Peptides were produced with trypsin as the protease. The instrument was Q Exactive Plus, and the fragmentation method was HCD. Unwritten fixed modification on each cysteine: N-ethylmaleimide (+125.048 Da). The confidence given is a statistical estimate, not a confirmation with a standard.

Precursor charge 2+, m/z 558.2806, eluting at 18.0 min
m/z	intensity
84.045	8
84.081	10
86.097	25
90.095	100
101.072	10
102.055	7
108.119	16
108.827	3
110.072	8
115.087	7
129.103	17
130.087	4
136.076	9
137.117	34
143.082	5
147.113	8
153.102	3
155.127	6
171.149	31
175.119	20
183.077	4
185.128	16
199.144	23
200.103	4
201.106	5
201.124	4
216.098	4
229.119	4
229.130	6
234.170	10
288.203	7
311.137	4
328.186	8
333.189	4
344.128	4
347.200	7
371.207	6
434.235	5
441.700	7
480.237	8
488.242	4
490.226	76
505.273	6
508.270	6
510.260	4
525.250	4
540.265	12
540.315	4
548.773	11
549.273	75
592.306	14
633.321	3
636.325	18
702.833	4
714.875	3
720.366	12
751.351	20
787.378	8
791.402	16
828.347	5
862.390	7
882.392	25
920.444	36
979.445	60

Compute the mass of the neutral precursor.
1114.547 Da; that is (m/z − 1.00728) times 2.

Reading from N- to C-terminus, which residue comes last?
It is arginine (R).

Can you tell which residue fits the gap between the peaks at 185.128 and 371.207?
The residue mass of tryptophan (W) is 186.079, which matches the gap of 186.079.

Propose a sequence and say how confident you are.
K[Label:13C(6)15N(2)]PMDQHWR[Label:13C(6)15N(4)] 99%

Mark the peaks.
m/z 84.045: imm(Q-NH3)
m/z 101.072: imm(Q)
m/z 110.072: imm(H)
m/z 185.128: y1
m/z 234.170: b2
m/z 344.128: internal PMD
m/z 347.200: b3-H2O
m/z 371.207: y2
m/z 441.700: y6++
m/z 480.237: b4
m/z 490.226: y7++
m/z 508.270: y3
m/z 549.273: p-H2O++
m/z 636.325: y4
m/z 751.351: y5
m/z 882.392: y6
m/z 979.445: y7